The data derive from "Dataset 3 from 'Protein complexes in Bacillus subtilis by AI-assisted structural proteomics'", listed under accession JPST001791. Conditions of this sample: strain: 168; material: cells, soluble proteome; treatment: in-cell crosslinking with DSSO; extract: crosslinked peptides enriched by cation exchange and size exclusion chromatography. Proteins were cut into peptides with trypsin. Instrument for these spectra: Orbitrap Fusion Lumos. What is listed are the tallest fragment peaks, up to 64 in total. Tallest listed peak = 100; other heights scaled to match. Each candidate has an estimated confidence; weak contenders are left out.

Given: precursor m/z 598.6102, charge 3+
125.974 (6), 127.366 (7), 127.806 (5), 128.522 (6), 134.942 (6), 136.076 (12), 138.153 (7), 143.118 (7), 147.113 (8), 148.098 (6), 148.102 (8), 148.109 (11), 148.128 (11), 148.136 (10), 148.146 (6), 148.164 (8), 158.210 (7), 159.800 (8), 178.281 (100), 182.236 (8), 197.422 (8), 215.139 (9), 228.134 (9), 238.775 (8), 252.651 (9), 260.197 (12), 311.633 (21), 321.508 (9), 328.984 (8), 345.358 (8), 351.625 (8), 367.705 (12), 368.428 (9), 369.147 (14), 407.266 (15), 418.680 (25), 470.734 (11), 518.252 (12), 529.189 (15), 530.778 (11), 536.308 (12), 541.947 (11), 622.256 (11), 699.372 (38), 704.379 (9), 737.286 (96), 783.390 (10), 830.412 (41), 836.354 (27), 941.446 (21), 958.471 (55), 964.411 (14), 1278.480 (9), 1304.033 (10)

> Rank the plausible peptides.
HAPSNDDVQMYEFLK [very strong]

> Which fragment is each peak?
147.11 y1, 260.20 y2, 407.27 y3, 536.31 y4, 699.37 y5, 830.41 y6, 958.47 y7, 622.26 b6, 311.63 b6^2, 737.29 b7, 369.15 b7^2, 836.35 b8, 418.68 b8^2, 964.41 b9, 941.45 y7-NH3, 470.73 y7-H2O^2, 228.13 VQ internal, 529.19 PSNDD internal, 136.08 imm Y

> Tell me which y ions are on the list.
y1, y2, y3, y4, y5, y6 and y7.

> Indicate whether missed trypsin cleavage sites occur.
No missed cleavages.